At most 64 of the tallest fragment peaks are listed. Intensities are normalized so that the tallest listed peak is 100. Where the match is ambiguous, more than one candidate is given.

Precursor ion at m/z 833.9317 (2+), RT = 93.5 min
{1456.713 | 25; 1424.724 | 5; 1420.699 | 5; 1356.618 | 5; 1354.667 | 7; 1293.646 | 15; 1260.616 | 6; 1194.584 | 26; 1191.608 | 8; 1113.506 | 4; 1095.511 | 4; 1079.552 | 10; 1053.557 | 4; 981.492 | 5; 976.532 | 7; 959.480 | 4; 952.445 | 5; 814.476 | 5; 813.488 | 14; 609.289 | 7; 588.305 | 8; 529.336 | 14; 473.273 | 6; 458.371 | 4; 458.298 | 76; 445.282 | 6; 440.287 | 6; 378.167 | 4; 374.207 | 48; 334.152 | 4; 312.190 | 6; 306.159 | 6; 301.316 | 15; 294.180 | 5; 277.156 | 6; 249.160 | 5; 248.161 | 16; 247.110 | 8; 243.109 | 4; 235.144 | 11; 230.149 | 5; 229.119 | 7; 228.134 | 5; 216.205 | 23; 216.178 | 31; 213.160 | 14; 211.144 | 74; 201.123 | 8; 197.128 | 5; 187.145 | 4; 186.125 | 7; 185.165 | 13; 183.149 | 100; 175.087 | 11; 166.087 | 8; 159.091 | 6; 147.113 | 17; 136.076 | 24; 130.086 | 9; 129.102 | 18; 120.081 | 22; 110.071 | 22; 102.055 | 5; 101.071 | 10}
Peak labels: {"a2": 183.149, "y4": 458.298, "b2": 211.144, "b3": 374.207, "y11": 1194.584, "y13": 1456.713, "imm Y": 136.076, "y1-H2O": 129.102, "y1": 147.113, "y2": 248.161, "y12": 1293.646, "y5": 529.336, "y8": 813.488, "y10": 1079.552, "y1-NH3": 130.086, "b5": 588.305, "y9": 976.532, "b4": 473.273, "internal IY": 277.156, "a4": 445.282, "internal PLT": 312.190, "y4-H2O": 440.287, "internal PLT-H2O": 294.180, "y2-H2O": 230.149, "internal IY-CO": 249.160, "internal NL": 228.134, "internal YVD": 378.167}
Best match: PIYVDCYGNLAPLTK
Est. probability: 0.99
Formula: C77H119N17O22S; Calculated mass: 1665.8436 Da; Error: +3.1 ppm; Matched intensity: 63%; Backbone bonds with an ion: 10 of 14; Residues whose order the peaks leave open: P1-I2, G8-L10, P12-L13

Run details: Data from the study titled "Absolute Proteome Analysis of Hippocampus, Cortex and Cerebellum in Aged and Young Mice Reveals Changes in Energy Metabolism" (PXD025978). Species: Mus musculus. Sample conditions: strain: C57BL/10J; extract: SDS lysate, MED FASP LysC and trypsin digest. Proteolysis: trypsin. Tandem mass spectra were obtained on Q Exactive HF by means of HCD fragmentation.